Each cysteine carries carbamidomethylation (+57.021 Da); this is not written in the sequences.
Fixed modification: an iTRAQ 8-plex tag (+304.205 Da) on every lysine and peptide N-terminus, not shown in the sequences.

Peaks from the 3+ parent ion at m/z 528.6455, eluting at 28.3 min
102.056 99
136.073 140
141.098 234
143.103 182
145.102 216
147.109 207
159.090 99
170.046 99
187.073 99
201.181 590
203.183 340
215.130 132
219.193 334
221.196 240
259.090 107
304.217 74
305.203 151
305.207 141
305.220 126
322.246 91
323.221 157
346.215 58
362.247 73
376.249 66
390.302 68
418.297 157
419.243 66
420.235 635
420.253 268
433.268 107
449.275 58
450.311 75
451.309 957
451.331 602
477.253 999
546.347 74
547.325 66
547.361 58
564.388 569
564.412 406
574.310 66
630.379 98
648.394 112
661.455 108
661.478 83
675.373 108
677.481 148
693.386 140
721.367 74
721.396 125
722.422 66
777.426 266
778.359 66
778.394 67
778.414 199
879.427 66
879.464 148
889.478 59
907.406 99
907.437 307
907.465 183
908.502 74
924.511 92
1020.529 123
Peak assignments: 451.309 is y1+ +K, 564.412 is y2+ +I, 677.481 is y3+ +I, 420.235 is b1+ +N(+0.98), 477.253 is b2+ +G, 574.310 is b3+ +P, 721.396 is b4+ +F, 778.394 is b5+ +G, 907.437 is b6+ +E, 1020.529 is b7+ +I, 449.275 is a2+, 693.386 is a4+, 102.056 is imm. E
Suggested sequence: N(+0.98)GPFGEIIK
Reliability: 0.99
Modified residues: deamidation on N1 | Calculated monoisotopic mass: 1582.9180 Da | Error: -2.1 ppm | Matched intensity: 34% | Cleavages seen: 8 of 8 | Precursor neutral mass: 1582.915 Da | Residues whose order the peaks leave open: none

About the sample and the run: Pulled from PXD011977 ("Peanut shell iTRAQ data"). The specimen is from Arachis hypogaea. Experimental condition: run type: fraction series; material: shell; extract: high-pH reversed-phase peptide fraction; itraq channels: mixed treatment conditions. Protease: trypsin. Data were collected on TripleTOF 5600.